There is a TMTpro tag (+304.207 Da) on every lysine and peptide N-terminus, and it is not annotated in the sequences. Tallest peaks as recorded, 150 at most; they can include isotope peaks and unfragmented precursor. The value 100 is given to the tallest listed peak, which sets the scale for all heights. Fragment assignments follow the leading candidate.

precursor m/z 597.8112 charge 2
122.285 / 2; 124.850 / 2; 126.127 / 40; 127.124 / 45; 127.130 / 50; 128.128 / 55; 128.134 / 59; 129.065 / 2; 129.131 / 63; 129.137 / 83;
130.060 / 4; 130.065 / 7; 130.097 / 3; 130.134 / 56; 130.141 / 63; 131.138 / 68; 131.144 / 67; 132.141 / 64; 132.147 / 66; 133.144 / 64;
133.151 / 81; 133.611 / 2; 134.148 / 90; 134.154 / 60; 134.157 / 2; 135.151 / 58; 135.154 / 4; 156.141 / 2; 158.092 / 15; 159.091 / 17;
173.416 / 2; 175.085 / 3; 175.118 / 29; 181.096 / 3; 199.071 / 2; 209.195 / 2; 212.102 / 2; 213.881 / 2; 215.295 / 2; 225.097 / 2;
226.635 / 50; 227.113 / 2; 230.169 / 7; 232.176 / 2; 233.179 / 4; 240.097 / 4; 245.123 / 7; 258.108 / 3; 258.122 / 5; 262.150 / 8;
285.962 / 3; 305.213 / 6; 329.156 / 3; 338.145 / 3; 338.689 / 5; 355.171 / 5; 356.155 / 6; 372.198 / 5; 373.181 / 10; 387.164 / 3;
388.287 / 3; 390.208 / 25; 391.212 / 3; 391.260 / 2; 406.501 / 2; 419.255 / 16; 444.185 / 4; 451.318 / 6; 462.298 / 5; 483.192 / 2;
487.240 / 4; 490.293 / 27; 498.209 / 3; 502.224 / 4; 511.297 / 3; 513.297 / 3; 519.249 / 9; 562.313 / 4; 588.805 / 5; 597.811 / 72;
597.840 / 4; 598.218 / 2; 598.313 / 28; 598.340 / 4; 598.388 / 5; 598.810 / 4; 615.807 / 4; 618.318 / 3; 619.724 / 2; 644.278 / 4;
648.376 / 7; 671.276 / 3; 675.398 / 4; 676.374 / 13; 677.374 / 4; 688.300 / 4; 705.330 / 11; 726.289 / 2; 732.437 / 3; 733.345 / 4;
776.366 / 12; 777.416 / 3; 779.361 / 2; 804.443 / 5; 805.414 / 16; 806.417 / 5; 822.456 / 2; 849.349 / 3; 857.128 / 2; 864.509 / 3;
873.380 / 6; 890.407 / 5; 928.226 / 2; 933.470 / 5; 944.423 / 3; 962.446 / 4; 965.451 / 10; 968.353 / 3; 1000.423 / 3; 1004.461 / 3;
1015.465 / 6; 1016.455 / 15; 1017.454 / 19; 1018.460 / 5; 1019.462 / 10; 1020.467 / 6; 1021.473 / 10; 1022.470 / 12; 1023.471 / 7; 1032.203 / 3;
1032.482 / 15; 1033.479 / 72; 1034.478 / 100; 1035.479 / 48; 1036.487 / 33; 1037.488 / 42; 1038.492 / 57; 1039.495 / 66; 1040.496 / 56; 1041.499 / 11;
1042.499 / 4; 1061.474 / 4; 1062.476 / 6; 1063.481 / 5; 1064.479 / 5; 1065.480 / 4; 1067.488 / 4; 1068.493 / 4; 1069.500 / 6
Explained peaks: 126.127 tag reporter, 127.124 tag reporter, 127.130 tag reporter, 128.128 tag reporter, 128.134 tag reporter, 129.131 tag reporter, 129.137 tag reporter, 130.134 tag reporter, 130.141 tag reporter, 131.138 tag reporter, 131.144 tag reporter, 132.141 tag reporter, 132.147 tag reporter, 133.144 tag reporter, 133.151 tag reporter, 134.148 tag reporter, 134.154 tag reporter, 134.157 tag reporter, 135.151 tag reporter, 135.154 tag reporter, 158.092 y1-NH3, 159.091 imm W, 175.118 y1, 245.123 y2-NH3, 262.150 y2, 305.213 intact tag, 372.198 y3-H2O, 373.181 y3-NH3, 387.164 int AWE, 390.208 y3, 391.212 y3 isotope, 391.260 a1, 419.255 b1, 444.185 int WEQ, 462.298 a2, 490.293 b2, 502.224 y4-NH3, 519.249 y4, 588.805 parent-H2O++, 597.811 parent++, 598.313 parent++ isotope, 598.810 parent++ 2nd isotope, 648.376 a3, 676.374 b3, 677.374 b3 isotope, 688.300 y5-NH3, 705.330 y5, 776.366 y6, 777.416 a4, 805.414 b4, 806.417 b4 isotope, 933.470 b5
Proposed sequence: NAWEQSR
Probability correct: 99%
Modifications: only the fixed ones | Calculated monoisotopic mass: 1193.6114 Da | Mass error: -3.0 ppm | Explained intensity: 62% | Neutral mass: 1193.608 Da

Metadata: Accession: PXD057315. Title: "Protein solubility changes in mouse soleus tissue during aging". Species: Mus musculus. Tissue fractions run on short gels, in-gel trypsin digestion, 18-plex TMT labelling, basic pH reverse phase fractionation, nano C18 LC-MS/MS (90 min gradient) on Orbitrap Exploris 480, data-dependent HCD. Recorded for this sample: run type: fraction series; material: soleus muscle; fraction: 54. The protein sample was treated with trypsin for digestion. Acquisition: HCD on Orbitrap Exploris 480.